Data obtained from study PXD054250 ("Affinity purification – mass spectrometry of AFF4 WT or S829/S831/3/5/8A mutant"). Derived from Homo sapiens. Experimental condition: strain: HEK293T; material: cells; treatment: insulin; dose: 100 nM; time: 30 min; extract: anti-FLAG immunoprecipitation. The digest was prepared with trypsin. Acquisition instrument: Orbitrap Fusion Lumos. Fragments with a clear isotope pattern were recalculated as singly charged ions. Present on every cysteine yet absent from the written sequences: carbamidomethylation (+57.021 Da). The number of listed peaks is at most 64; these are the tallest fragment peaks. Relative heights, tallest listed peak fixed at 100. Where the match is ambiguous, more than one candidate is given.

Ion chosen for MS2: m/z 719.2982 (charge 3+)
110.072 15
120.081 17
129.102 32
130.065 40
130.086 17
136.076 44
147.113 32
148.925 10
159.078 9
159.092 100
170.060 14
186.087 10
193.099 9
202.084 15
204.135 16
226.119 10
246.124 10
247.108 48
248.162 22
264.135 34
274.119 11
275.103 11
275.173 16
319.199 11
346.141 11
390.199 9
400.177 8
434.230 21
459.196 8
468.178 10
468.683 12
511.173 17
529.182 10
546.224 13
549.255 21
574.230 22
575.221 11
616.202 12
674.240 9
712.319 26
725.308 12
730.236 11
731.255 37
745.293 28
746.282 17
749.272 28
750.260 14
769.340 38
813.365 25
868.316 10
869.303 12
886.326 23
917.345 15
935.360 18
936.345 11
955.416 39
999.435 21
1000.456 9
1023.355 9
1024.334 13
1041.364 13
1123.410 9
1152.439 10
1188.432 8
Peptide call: QYANDNGVDGVWTYDDATK with an aluminium ion in place of three protons (+23.958 Da); the site is not settled (good)
Protein: Immunoglobulin G-binding protein G (spg, P06654)
Location: 328-346
Neutral mass: 2154.873 Da
Explained peaks: 147.113: y1, 248.162: y2, 319.199: y3, 434.230: y4, 549.255: y5, 712.319: y6, 813.365: y7, 999.435: y8, 616.202: b5, 730.236: b6, 886.326: b8, 129.102: y1-H2O, 130.086: y1-NH3, 274.119: b2-H2O, 275.103: b2-NH3, 346.141: b3-NH3, 459.196: b4-H2O, 868.316: b8-H2O, 869.303: b8-NH3, 1041.364: b10-NH3, 264.135: a2, 186.087: int. AN, 136.076: Imm-Y, 159.092: Imm-W